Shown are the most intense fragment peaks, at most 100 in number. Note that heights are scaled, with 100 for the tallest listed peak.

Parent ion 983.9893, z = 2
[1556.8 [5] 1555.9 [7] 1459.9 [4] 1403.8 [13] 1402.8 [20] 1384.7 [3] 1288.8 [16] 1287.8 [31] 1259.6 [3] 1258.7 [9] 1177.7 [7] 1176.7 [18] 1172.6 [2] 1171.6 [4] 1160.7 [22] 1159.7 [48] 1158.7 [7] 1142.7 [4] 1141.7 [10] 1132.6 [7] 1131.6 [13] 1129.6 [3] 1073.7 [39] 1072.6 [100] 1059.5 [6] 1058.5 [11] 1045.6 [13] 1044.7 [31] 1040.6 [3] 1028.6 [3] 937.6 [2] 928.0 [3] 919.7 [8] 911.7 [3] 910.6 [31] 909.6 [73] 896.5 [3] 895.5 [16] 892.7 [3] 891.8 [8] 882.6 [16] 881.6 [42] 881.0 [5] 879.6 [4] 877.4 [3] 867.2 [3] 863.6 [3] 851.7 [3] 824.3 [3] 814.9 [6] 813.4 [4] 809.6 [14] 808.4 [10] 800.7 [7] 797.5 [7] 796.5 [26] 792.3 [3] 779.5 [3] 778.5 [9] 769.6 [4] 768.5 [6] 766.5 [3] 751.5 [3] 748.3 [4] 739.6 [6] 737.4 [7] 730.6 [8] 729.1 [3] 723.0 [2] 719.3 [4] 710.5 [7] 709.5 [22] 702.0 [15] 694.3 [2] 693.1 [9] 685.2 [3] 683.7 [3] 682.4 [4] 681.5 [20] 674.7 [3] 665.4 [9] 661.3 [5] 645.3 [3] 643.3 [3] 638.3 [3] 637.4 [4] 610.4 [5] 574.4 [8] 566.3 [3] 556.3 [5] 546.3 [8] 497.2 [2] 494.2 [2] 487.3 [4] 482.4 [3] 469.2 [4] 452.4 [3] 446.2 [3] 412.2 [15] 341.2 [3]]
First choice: (+42.01)-AAARPTVSIYSKDGSVSSE
Match probability: 99%
Mods: acetylation on the N-terminus | Formula: C83H135N23O32 | Error: -0.2 ppm | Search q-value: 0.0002 | Source protein: Large ribosomal subunit protein uL4A (rpl402, P35679) | Residues: 2-20 | Taxon: Schizosaccharomyces pombe | Precursor neutral mass: 1965.964 Da | Order not fixed by the main ion series: A1-R4, P5-T6, S15-E19
Ions assigned:
808.4 y8
895.5 y9
1058.5 y10
1171.6 y11
1258.7 y12
1555.9 y15
412.2 b4
610.4 b6
709.5 b7
796.5 b8
909.6 b9
1072.6 b10
1159.7 b11
1287.8 b12
1402.8 b13
702.0 b13++
1459.9 b14
877.4 y9-H2O
1040.6 y10-H2O
778.5 b8-H2O
1141.7 b11-H2O
1384.7 b13-H2O
693.1 b13-H2O++
681.5 a7
768.5 a8
881.6 a9
1044.7 a10
1131.6 a11
710.5 b7 isotope
797.5 b8 isotope
896.5 y9 isotope
910.6 b9 isotope
1059.5 y10 isotope
1073.7 b10 isotope
1160.7 b11 isotope
1172.6 y11 isotope
1259.6 y12 isotope
1288.8 b12 isotope
1403.8 b13 isotope
1556.8 y15 isotope

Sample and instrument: Organism: Schizosaccharomyces pombe OY26. Sample conditions: strain: oy26; material: whole cell lysate; extract: in-gel digest with GluC. Proteolytic enzyme: Glu-C. The fragmentation method was CID, and the measurements were made on LTQ Orbitrap Elite. Fragment tolerance: 0.5 m/z.